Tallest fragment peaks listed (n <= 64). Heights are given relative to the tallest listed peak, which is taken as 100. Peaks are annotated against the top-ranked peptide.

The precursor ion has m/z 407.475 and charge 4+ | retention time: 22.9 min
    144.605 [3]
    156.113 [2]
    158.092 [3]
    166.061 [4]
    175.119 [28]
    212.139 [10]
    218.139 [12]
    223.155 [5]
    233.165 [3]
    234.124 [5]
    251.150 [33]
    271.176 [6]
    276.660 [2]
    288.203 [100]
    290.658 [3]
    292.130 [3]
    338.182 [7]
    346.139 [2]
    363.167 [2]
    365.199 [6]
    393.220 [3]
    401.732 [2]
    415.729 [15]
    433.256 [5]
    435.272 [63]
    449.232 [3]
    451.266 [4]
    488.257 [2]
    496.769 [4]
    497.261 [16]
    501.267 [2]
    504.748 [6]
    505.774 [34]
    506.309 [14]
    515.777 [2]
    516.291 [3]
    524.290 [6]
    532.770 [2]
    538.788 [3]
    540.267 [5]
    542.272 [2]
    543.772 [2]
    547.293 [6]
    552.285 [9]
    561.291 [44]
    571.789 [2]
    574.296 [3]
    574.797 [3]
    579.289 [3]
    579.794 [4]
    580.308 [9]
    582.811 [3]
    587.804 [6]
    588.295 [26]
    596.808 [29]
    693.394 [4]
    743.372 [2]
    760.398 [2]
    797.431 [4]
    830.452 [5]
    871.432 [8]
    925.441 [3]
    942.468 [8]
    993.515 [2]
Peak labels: y2++ (144.605); y1-NH3+ (158.092); y1+ (175.119); y3++ (218.139); a2+ (223.155); b2+ (251.150); y2-NH3+ (271.176); y2+ (288.203); b5++ (290.658); int. YQ (292.130); b3+ (338.182); int. YQA (363.167); b7++ (415.729); b4-H2O+ (433.256); y3+ (435.272); b4+ (451.266); b8-H2O++ (488.257); b8++ (497.261); y4+ (506.309); y8-NH3++ (515.777); y8++ (524.290); int. LHYQ (542.272); b9-H2O++ (552.285); b9++ (561.291); b5+ (580.308); b10-H2O++ (587.804); b10-NH3++ (588.295); b10++ (596.808); b6+ (693.394); y6+ (797.431); b7+ (830.452); b8+ (993.515)
Likeliest peptide: LHSLELHYQAFLR
Reliability: confident
Intensity explained: 76%
Bonds covered: 11 of 12
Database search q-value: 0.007
Source protein: Plectin (PLEC, Q15149)
Species: Homo sapiens
Order taken from the database: L1-H2

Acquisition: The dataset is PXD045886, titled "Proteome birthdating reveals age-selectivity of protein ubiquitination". The biological material was derived from Homo sapiens. Recorded for this sample: treatment: vehicle (DMSO). The peptides result from digestion with trypsin. Mass spectrometer: Orbitrap Fusion Lumos. Fragmentation method: HCD.